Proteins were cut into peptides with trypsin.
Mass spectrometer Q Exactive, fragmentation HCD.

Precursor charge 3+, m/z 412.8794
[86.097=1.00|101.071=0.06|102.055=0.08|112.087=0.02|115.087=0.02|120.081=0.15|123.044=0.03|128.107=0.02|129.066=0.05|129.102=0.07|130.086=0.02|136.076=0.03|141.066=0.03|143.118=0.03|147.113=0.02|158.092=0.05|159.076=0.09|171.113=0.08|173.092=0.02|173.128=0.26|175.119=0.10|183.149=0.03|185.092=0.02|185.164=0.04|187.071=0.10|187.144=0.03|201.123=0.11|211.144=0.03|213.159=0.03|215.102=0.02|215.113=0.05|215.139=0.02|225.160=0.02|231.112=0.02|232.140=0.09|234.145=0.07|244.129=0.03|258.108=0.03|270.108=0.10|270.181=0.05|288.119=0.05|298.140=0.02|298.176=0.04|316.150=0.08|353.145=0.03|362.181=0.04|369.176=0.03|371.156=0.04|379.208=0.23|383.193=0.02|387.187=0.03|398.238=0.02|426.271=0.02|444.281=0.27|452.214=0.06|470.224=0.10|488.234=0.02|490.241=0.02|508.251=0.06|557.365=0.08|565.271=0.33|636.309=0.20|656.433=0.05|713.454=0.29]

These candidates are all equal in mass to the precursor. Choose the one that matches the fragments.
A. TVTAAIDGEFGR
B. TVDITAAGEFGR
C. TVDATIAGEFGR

TVDATIAGEFGR, option C.

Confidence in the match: 99%
Identified fragments:
86.10 immonium L/I
565.27 y5
173.13 a2
379.21 y3
636.31 y6
120.08 immonium F
201.12 b2
187.07 DA internal
175.12 y1
270.11 DAT-H2O internal
470.22 b5-H2O
232.14 y2
159.08 DA-CO internal
102.06 immonium E
316.15 b3
508.25 y4
101.07 AG-CO internal
288.12 DAT internal
215.11 y2-NH3
129.07 AG internal
158.09 y1-NH3
362.18 y3-NH3
258.11 AGE internal
187.14 TI-CO internal
369.18 b4-H2O
387.19 b4
488.23 b5
215.14 TI internal
173.09 AT internal
298.14 b3-H2O
490.24 y4-H2O
215.10 VD internal
112.09 immonium R-NH3
Another precursor seems to contribute: IGVLPLSK, 2+, precursor 413.77. Ions: y1 147.11, b2 171.11, y2 234.15, b3 270.18, y4 444.28, y5 557.37, y6 656.43, y7 713.45